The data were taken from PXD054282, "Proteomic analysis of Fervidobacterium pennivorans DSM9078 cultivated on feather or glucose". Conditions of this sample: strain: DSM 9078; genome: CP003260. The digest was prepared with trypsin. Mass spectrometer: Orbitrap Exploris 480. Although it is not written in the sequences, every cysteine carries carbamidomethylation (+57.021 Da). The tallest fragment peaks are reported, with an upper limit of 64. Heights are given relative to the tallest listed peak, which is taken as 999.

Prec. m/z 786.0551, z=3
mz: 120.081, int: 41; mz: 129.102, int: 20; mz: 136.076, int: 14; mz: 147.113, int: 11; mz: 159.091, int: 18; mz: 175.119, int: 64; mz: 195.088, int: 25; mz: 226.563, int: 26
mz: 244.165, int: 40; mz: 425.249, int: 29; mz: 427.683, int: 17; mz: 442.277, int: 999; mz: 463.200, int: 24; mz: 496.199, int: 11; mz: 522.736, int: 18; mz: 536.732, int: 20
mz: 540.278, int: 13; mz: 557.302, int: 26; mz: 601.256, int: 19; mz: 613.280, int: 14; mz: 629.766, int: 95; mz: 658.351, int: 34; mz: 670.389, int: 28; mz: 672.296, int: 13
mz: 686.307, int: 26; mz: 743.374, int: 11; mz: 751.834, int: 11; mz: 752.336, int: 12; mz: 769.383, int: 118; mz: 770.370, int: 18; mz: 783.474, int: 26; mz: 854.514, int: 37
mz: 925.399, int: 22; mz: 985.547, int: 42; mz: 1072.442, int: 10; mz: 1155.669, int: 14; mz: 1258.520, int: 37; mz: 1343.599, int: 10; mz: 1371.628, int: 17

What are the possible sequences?
GHDDRICAFEGIMALLNAQPK
Confidence: 0.99

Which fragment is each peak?
147.113 → y_1
244.165 → y_2
557.302 → y_5
670.389 → y_6
783.474 → y_7
854.514 → y_8
985.547 → y_9
1155.669 → y_11
195.088 → b_2
427.683 → b_7^2+
925.399 → b_8
463.200 → b_8^2+
536.732 → b_9^2+
601.256 → b_10^2+
1258.520 → b_11
629.766 → b_11^2+
1371.628 → b_12
686.307 → b_12^2+
751.834 → b_13^2+
129.102 → y_1-18
425.249 → y_4-18
540.278 → y_5-17
120.081 → imm. F
752.336 → b_13^2+ M+1

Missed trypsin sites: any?
Yes; the enzyme missed 1, after R5.

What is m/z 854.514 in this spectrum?
The ion y_8 gives the peak at m/z 854.514; it corresponds to the last 8 residues (ALLNAQPK), charge 1+.

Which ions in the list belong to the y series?
y1, y2, y5, y6, y7, y8, y9 and y11.